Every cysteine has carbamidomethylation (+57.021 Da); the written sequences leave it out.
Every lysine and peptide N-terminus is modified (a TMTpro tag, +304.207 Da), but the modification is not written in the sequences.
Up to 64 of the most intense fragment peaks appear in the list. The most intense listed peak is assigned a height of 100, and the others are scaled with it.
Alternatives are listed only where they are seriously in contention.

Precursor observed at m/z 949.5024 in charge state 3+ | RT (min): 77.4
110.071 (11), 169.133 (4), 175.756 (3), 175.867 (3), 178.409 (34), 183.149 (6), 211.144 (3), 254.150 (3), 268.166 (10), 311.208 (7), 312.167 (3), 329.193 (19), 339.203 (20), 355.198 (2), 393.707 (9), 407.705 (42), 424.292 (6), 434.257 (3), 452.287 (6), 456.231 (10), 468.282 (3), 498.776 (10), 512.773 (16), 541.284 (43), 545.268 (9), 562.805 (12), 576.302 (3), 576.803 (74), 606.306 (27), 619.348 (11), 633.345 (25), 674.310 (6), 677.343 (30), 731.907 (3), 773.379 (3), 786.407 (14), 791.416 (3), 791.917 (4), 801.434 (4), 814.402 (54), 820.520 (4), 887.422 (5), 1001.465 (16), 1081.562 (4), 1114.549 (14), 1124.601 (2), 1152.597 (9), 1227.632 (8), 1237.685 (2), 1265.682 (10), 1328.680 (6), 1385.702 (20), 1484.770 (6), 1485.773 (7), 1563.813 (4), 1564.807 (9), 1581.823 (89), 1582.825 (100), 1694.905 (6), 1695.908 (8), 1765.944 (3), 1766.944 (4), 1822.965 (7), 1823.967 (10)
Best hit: EGDAHPLGALPVGTLINNVESEPGR
Assignment confidence: 0.99
Calculated mass: 2845.4895 Da
Precursor mass error: -1.4 ppm
Explained intensity: 88%
Cleavages seen: 20 of 24
Protein match: Large ribosomal subunit protein uL2m (MRPL2, Q5T653)
Organism: Homo sapiens
Measured neutral mass: 2845.485 Da
Order not shown by the fragments: G2-D3, S21-E22, P23-R25
Marked peaks: Imm-H at 110.071, int(PL-CO) at 183.149, int(PL) at 211.144, int(PVG) at 254.150, int(PLG) at 268.166, y3-NH3 at 312.167, y3 at 329.193, int(PLGA) at 339.203, int(PVGT) at 355.198, b5++ at 407.705, b1 at 434.257, int(PLGAL) at 452.287, b6++ at 456.231, int(PVGTL) at 468.282, b7++ at 512.773, b8++ at 541.284, y5 at 545.268, b9++ at 576.803, b3 at 606.306, b10++ at 633.345, y6 at 674.310, b4 at 677.343, y7 at 773.379, a5 at 786.407, y15++ at 791.416, y15++ iso1 at 791.917, b14-H2O++ at 801.434, b5 at 814.402, y8 at 887.422, y9 at 1001.465, b8 at 1081.562, y10 at 1114.549, a9 at 1124.601, b9 at 1152.597, y11 at 1227.632, a10 at 1237.685, b10 at 1265.682, y12 at 1328.680, y13 at 1385.702, y14 at 1484.770, y14 iso1 at 1485.773, y15-H2O at 1563.813, y15-NH3 at 1564.807, y15 at 1581.823, y15 iso1 at 1582.825, y16 at 1694.905, y16 iso1 at 1695.908, y17 at 1765.944, y17 iso1 at 1766.944, y18 at 1822.965, y18 iso1 at 1823.967

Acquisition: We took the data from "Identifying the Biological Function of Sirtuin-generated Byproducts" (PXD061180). Taxon: Homo sapiens. Conditions of this sample: strain: HCT116; material: cell lysate; extract: soluble fraction after 48-58 °C heat gradient; multiplexed treatments: water control, O-acetyl-ADP-ribose, ADP-ribose, nicotinamide, NAD, AMP (1 mM each). The proteins were cleaved with trypsin. Acquisition: HCD on Orbitrap Fusion Lumos.